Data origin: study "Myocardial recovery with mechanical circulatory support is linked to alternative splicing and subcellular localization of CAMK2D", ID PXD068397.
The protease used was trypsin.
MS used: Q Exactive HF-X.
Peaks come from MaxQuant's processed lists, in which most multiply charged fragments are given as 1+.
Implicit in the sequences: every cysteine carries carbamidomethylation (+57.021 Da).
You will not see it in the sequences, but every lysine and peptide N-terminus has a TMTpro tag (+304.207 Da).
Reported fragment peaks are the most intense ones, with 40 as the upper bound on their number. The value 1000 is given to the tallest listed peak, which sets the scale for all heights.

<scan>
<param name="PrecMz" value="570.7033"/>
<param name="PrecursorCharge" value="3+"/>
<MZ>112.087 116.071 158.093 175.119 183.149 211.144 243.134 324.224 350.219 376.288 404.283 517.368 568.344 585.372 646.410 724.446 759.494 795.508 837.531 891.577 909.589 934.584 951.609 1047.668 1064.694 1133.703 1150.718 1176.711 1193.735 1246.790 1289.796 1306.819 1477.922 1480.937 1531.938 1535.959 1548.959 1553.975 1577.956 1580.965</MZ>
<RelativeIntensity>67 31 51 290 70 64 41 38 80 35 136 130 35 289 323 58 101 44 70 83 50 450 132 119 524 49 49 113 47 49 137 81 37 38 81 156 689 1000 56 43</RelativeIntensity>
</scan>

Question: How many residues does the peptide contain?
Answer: Its length is 12 residues.

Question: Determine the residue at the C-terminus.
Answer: That is arginine (R).

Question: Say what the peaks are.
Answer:
175.119  y(1) +R
585.372  y(5)
951.609  y(8) +PLR
1064.694  y(9) +L
1193.735  y(10) +E
1306.819  y(11) +I
404.283  b(1) +V
517.368  b(2) +I
646.410  b(3) +E
759.494  b(4) +L
158.093  y(1)-NH3
568.344  y(5)-NH3
724.446  y(6)-NH3
837.531  y(7)-NH3
934.584  y(8)-NH3
1047.668  y(9)-NH3
1176.711  y(10)-NH3
1289.796  y(11)-NH3
376.288  a(1)
183.149  LP-CO internal
211.144  LP internal
243.134  IE internal
112.087  Imm-R-NH3

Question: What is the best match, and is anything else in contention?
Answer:
1. VIELPLRPLLSR - 99%